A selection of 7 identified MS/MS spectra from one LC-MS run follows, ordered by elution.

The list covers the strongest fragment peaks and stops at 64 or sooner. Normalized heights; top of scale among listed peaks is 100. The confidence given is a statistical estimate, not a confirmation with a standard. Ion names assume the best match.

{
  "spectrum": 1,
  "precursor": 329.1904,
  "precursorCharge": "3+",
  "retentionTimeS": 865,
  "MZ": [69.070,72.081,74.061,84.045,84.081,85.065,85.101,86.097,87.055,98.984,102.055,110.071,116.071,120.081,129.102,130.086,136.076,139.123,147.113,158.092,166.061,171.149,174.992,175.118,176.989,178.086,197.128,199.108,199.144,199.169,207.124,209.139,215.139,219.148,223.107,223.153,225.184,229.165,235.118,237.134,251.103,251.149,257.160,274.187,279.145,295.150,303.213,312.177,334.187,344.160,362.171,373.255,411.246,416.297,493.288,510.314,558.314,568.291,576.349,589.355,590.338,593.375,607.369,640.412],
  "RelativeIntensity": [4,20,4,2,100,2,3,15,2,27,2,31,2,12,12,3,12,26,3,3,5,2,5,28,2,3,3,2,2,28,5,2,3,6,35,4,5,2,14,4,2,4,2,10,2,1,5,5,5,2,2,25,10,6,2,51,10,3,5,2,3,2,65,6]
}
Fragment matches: 175.118: y1 +R | 274.187: y2 +V | 373.255: y3 +V | 510.314: y4 +H | 607.369: y5 +P | 158.092: y1-NH3 | 257.160: y2-NH3 | 493.288: y4-NH3 | 590.338: y5-NH3 | 199.108: b2-NH3 | 362.171: b3-NH3 | 334.187: internal PHV | 72.081: imm. V | 84.081: imm. K-NH3 | 110.071: imm. H | 136.076: imm. Y
Top candidate: KSYPHVVR
Confidence: confident, 99%
Other possibilities: -

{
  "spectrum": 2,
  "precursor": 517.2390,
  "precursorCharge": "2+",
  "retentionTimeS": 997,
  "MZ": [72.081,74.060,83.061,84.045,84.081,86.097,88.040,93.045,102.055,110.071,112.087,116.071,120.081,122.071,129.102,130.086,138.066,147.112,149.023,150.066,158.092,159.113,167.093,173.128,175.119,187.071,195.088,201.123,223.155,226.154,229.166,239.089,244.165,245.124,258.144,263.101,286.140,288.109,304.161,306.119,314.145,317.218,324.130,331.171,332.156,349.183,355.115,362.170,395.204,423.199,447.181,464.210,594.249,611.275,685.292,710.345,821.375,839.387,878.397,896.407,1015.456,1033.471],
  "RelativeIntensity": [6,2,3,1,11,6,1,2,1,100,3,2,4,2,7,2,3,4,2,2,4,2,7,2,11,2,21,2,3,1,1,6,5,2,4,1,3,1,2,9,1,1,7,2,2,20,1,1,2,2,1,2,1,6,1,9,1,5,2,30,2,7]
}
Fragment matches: 175.119: y1 +R | 349.183: y3 +SS | 464.210: y4 +D | 611.275: y5 +F | 710.345: y6 +V | 839.387: y7 +E | 896.407: y8 +G | 195.088: b2 +HG | 324.130: b3 +E | 423.199: b4 +V | 685.292: b6 +FD | 158.092: y1-NH3 | 245.124: y2-NH3 | 331.171: y3-H2O | 332.156: y3-NH3 | 447.181: y4-NH3 | 594.249: y5-NH3 | 821.375: y7-H2O | 878.397: y8-H2O | 306.119: b3-H2O | 167.093: a2 | 395.204: a4 | 1033.471: p | 187.071: internal GE | 263.101: internal FD | 286.140: internal GEV | 362.170: internal VFD | 72.081: imm. V | 84.045: imm. E-H2O | 88.040: imm. D | 102.055: imm. E | 110.071: imm. H | 112.087: imm. R-NH3 | 120.081: imm. F
Top candidate: HGEVFDSSR
Confidence: confident, 99%
Other possibilities: -

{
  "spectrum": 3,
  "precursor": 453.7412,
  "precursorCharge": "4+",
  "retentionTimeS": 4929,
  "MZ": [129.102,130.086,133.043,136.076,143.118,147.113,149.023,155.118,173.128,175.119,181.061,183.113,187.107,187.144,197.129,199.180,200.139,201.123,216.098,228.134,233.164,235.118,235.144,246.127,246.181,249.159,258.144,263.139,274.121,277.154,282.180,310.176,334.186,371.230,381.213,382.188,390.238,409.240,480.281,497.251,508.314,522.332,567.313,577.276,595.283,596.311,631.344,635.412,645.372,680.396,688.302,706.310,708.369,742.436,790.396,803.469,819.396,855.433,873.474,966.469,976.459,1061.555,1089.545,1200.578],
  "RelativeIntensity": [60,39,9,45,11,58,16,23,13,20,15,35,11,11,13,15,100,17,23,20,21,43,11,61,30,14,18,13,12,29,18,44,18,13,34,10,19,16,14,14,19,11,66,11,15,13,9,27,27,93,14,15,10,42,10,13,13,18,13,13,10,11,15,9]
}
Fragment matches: 147.113: y1 +K | 246.181: y2 +V | 409.240: y3 +Y | 508.314: y4 +V | 645.372: y5 +H | 216.098: b2 +SQ | 129.102: y1-H2O | 130.086: y1-NH3 | 136.076: imm. Y
Top candidate: SQLGEHSALFPHVYVK
Confidence: fairly confident, 90%
Other possibilities: -

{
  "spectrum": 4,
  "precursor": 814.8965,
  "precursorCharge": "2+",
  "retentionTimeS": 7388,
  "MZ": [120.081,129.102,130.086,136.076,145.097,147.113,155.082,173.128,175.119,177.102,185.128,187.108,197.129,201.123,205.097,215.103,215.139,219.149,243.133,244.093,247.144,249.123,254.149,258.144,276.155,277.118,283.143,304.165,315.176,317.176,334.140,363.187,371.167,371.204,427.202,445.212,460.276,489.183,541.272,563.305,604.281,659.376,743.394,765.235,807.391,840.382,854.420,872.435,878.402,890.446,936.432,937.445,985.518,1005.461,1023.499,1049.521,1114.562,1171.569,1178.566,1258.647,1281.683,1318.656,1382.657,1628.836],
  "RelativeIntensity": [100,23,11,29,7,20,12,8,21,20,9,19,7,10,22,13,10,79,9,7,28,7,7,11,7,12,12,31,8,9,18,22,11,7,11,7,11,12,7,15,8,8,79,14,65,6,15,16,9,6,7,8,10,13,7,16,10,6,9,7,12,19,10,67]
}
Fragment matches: 147.113: y1 +K | 276.155: y2 +E | 363.187: y3 +S | 563.305: y5 +SI | 807.391: y7 +PM[+15.9949] | 936.432: y8 +E | 1049.521: y9 +I | 1178.566: y10 +E | 1382.657: y12 +GF | 247.144: b2 +FV | 304.165: b3 +G | 129.102: y1-H2O | 130.086: y1-NH3 | 258.144: y2-H2O | 743.394: y7-CH4SO | 872.435: y8-CH4SO | 985.518: y9-CH4SO | 1114.562: y10-CH4SO | 1318.656: y12-CH4SO | 219.149: a2 | 334.140: internal GFE | 445.212: internal PM[+15.9949]SI | 120.081: imm. F
Top candidate: FVGFEIEPM[+15.9949]SISEK
Confidence: confident, 99%
Other possibilities: -

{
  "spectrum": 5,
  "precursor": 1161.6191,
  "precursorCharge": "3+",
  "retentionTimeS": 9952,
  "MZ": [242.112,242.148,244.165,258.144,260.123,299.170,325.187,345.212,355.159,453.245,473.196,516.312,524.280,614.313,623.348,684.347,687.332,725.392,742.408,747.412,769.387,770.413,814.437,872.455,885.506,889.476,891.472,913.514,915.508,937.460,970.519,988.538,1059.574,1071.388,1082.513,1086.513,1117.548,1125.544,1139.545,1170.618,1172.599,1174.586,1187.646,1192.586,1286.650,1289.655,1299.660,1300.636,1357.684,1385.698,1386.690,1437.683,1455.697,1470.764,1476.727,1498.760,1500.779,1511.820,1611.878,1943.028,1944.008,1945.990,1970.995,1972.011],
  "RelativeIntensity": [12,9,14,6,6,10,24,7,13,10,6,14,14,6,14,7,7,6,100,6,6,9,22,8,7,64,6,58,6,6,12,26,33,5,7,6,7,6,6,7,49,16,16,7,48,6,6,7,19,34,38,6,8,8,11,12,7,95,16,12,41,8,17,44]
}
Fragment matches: 516.312: y5 | 742.408: y7 +PE | 889.476: y8 +F | 988.538: y9 +V | 1059.574: y10 +A | 1187.646: y11 +Q | 1511.820: y14 +PQV | 814.437: b7 | 913.514: b8 +V | 970.519: b9 +G | 1172.599: b11 +SD | 1286.650: b13 +GG | 1385.698: b14 +V | 1498.760: b15 +L | 1972.011: b20 | 258.144: y2-NH3 | 725.392: y7-NH3 | 872.455: y8-NH3 | 1170.618: y11-NH3 | 747.412: y14-H2O^2 | 684.347: b14-H2O^2 | 242.148: internal LQ | 299.170: internal VQA | 325.187: internal VPQ | 355.159: internal PEGA | 453.245: internal PQVQ | 524.280: internal PQVQA | 623.348: internal PQVQAV | 1386.690: b14 iso1
Top candidate: IRQESSLVGSDGGVLSSTVVPQVQAVFPEGALQK
Confidence: fairly confident, 90%
Other possibilities: -

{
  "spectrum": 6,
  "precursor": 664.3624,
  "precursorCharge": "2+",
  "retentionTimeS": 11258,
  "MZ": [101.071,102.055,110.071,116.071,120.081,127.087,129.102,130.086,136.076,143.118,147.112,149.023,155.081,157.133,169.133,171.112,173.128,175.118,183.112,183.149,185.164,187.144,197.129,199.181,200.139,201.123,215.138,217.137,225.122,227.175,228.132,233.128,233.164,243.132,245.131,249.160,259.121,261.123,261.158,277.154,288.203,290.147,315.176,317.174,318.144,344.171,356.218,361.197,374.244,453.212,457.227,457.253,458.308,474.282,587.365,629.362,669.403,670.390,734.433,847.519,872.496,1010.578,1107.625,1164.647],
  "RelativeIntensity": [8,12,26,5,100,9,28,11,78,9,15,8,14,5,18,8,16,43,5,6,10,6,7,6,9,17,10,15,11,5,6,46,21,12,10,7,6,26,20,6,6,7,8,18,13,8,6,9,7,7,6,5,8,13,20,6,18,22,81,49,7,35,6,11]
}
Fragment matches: 175.118: y1 +R | 361.197: y2 +W | 474.282: y3 +L | 587.365: y4 +L | 734.433: y5 +F | 847.519: y6 +I | 1010.578: y7 +Y | 1107.625: y8 +P | 1164.647: y9 +G | 318.144: b3 +YGP | 344.171: y2-NH3 | 457.253: y3-NH3 | 290.147: a3 | 127.087: internal GP-CO | 155.081: internal GP | 199.181: internal LL-CO | 227.175: internal LL | 233.128: internal PY-CO | 233.164: internal IF-CO | 249.160: internal YI-CO | 261.123: internal PY | 261.158: internal IF | 277.154: internal YI | 374.244: internal IFL | 120.081: imm. F | 136.076: imm. Y
Top candidate: YGPYIFLLWR
Confidence: confident, 99%
Other possibilities: -

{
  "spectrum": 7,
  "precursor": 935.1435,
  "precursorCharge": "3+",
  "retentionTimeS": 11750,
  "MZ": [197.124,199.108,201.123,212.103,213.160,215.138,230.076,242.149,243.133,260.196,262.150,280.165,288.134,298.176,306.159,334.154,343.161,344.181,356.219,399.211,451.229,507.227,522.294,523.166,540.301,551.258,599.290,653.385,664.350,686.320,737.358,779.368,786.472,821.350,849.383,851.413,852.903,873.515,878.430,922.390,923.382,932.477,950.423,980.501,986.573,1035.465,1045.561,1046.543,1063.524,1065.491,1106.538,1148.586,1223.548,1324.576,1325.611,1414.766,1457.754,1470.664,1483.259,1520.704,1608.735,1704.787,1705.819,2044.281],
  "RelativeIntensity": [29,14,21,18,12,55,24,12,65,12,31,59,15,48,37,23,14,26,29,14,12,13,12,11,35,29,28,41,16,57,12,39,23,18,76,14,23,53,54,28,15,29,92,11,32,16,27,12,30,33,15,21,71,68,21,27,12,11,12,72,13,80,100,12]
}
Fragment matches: 399.211: y3 +SHR | 599.290: y5 +AE | 686.320: y6 +S | 849.383: y7 +Y | 950.423: y8 +T | 1063.524: y9 +I | 1223.548: y10 +C[+57.0215] | 1324.576: y11 +T | 1520.704: y13 +PV | 1704.787: y15 +PS | 852.903: y15^2 | 334.154: b2 +FW | 306.159: a2 | 280.165: internal PTV-H2O | 298.176: internal PTV | 356.219: internal IEL | 540.301: internal PTVIE | 653.385: internal PTVIEL
Top candidate: FWPTVIELLPSPVTC[+57.0215]ITYSAESHR
Confidence: fairly confident, 90%
Other possibilities: -

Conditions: Sample: Schistosoma mansoni. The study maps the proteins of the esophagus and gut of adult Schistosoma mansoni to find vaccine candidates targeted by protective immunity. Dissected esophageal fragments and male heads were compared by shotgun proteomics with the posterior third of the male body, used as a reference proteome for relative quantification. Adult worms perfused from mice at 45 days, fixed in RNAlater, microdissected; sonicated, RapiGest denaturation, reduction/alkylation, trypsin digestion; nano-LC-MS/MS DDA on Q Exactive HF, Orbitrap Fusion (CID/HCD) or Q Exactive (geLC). Sample conditions: material: male head; time: adult, 45 days after mouse infection; sex: male. Proteins were digested with trypsin.